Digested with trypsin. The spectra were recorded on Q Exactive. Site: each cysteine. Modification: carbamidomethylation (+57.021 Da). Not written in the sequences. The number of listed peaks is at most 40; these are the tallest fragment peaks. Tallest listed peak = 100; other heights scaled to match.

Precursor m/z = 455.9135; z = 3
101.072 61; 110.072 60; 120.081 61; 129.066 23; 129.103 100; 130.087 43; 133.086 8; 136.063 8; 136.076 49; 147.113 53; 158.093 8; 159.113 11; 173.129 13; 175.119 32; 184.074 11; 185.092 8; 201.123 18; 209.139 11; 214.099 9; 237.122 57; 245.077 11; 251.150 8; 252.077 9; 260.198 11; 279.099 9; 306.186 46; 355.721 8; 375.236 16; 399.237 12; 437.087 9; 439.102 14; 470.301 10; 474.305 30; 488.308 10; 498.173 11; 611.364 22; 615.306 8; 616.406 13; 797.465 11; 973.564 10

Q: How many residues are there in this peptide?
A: 12 residues.

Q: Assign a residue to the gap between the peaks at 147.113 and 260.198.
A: A gap of 113.085 fits leucine or isoleucine (L/I), residue mass 113.084.

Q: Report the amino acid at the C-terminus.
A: K = lysine.

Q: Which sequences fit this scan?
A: GATYDEIKEVIK - high, 99%

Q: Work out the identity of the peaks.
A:
101.072 a2
129.066 b2
129.103 y1-H2O
130.087 y1-NH3
136.076 immonium Y
147.113 y1
260.198 y2
470.301 y4-H2O
488.308 y4
616.406 y5
973.564 y8

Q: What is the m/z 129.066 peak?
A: The m/z 129.066 peak is b2, meaning the first 2 residues (GA), charge 1+.

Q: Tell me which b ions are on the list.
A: b2.